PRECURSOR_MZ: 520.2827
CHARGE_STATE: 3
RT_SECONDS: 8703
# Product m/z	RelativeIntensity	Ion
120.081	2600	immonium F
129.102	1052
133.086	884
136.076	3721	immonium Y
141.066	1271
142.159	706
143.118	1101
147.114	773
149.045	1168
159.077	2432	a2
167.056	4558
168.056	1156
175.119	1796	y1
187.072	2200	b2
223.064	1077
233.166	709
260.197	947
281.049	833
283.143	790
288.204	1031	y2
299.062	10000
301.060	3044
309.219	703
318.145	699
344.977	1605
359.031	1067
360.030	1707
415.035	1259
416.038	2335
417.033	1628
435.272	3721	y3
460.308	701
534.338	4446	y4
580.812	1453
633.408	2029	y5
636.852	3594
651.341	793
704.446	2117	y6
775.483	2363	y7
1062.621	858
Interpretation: ADYFSTVAAVVFLR
Confidence: 0.99
Modified residues: none
Calculated mass: 1557.8191 Da
Bond coverage: 8 of 13
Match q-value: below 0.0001
Protein match: Replication protein A 70 kDa DNA-binding subunit (Rpa1, Q8VEE4)
Protein positions: 468-481
Precursor neutral mass: 1557.826 Da
Stretches of unproven order: A1-D2, Y3-V7

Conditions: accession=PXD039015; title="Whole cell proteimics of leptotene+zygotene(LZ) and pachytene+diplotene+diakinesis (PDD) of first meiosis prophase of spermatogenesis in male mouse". This one is from Mus musculus. The peptides come from proteins digested with trypsin. Measured on Q Exactive Plus (HCD).